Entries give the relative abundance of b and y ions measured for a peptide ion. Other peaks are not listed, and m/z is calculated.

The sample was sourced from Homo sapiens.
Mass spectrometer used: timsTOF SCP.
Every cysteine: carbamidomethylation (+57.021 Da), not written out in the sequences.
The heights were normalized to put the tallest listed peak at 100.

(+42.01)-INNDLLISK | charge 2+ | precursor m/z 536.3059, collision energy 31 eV
347.229=43.1% "y3";
384.188=44.2% "b3";
460.313=100.0% "y4";
499.215=54.7% "b4";
573.397=65.2% "y5";
612.299=35.4% "b5";
725.383=33.7% "b6"

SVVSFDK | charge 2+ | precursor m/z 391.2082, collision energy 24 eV
262.140=18.3% "y2";
409.208=18.3% "y3";
496.240=45.3% "y4";
595.309=100.0% "y5";
635.304=18.0% "b6";
694.377=27.9% "y6"

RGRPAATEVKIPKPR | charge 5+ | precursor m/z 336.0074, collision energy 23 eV
272.172=97.9% "y2";
305.183=70.6% "b6++";
355.706=88.1% "b7++";
400.267=41.3% "y3";
420.228=100.0% "b8++";
497.319=40.6% "y4";
533.809=68.6% "b10++"

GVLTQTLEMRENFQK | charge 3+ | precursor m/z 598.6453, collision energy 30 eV
270.181=80.2% "b3";
499.287=67.3% "b5";
536.283=86.1% "y4";
648.324=90.1% "y10++";
712.354=100.0% "y11++";
762.877=55.5% "y12++";
819.419=81.2% "y13++";
821.426=96.0% "y6";
1081.510=55.5% "y8";
1194.594=8.9% "y9"

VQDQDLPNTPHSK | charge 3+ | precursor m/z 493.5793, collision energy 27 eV
228.134=31.2% "b2";
234.145=45.9% "y2";
342.177=63.3% "y6++";
343.161=50.4% "b3";
371.204=38.1% "y3";
390.704=95.4% "y7++";
468.257=69.3% "y4";
471.220=75.7% "b4";
504.759=81.6% "y9++";
569.304=11.9% "y5";
586.247=69.3% "b5";
626.302=37.6% "y11++";
683.347=34.4% "y6";
690.331=45.9% "y12++";
699.331=30.7% "b6";
780.400=100.0% "y7";
893.484=20.2% "y8";
1008.511=39.0% "y9"

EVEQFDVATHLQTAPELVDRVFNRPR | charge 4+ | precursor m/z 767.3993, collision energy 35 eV
358.161=36.9% "b3";
472.780=94.2% "y7++";
486.219=63.9% "b4";
633.288=52.4% "b5";
749.418=100.0% "y12++";
956.032=77.9% "y16++";
1024.561=45.9% "y17++"

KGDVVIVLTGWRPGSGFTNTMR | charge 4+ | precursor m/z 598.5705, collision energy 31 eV
463.289=100.0% "b9++";
499.287=72.5% "b5";
521.250=31.7% "y4";
612.372=52.7% "b6";
705.341=62.9% "y12++";
711.417=45.5% "b13++";
711.440=87.4% "b7";
733.852=34.1% "y13++";
784.375=45.5% "y14++";
811.954=57.5% "b16++";
824.524=43.7% "b8";
890.452=40.7% "y16++";
946.994=5.4% "y17++";
1067.494=35.9% "y10"

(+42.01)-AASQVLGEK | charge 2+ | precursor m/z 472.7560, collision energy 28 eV
276.155=64.0% "y2";
333.177=89.1% "y3";
400.183=57.1% "b4";
446.261=81.0% "y4";
499.251=6.8% "b5";
545.329=100.0% "y5";
673.388=76.2% "y6";
760.420=68.0% "y7";
831.457=68.7% "y8"

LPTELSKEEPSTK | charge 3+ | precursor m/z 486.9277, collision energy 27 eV
409.716=66.7% "y7++";
432.245=86.4% "y4";
509.774=100.0% "y9++";
514.269=59.9% "b9++";
624.820=68.7% "y11++";
673.346=83.0% "y12++";
690.330=44.2% "y6";
818.425=81.6% "y7";
905.457=48.3% "y8"